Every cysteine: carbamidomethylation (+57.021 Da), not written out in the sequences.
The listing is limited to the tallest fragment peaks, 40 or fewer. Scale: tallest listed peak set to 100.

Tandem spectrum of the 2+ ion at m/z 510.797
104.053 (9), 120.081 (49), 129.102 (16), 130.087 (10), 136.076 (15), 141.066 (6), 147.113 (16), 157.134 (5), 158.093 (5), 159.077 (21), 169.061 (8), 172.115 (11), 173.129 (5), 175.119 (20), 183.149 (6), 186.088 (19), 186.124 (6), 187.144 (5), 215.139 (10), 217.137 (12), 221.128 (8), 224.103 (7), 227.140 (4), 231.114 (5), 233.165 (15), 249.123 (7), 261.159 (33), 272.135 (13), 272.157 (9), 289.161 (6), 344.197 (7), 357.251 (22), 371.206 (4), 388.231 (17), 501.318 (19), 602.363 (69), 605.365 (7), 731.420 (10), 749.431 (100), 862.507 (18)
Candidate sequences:
1. SAIFTIVNR: 99%
PTMs: none; Calculated monoisotopic mass: 1019.5764 Da; Bonds covered: 7 of 8; From protein: Nitrogen regulatory protein P-II (TPE_2802, S6A9B3); Precursor neutral mass: 1019.579 Da
Fragment ions:
104.053 9 none
120.081 49 F immonium
129.102 16 none
130.087 10 none
136.076 15 none
141.066 6 b2-H2O
147.113 16 none
157.134 5 none
158.093 5 y1-NH3
159.077 21 b2
169.061 8 none
172.115 11 none
173.129 5 none
175.119 20 y1
183.149 6 none
186.088 19 none
186.124 6 none
187.144 5 internal-TI-CO
215.139 10 internal-TI
217.137 12 none
221.128 8 internal-FT-CO
224.103 7 none
227.140 4 none
231.114 5 internal-FT-H2O
233.165 15 internal-IF-CO
249.123 7 internal-FT
261.159 33 internal-IF
272.135 13 y2-NH3
272.157 9 b3
289.161 6 y2
344.197 7 none
357.251 22 none
371.206 4 y3-NH3
388.231 17 y3
501.318 19 y4
602.363 69 y5
605.365 7 none
731.420 10 y6-H2O
749.431 100 y6
862.507 18 y7

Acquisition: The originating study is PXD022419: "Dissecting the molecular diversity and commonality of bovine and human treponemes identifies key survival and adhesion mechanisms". Sample conditions: organism: Treponema pedis; material: cell pellet. The sample was digested using trypsin. Acquisition instrument: Q Exactive.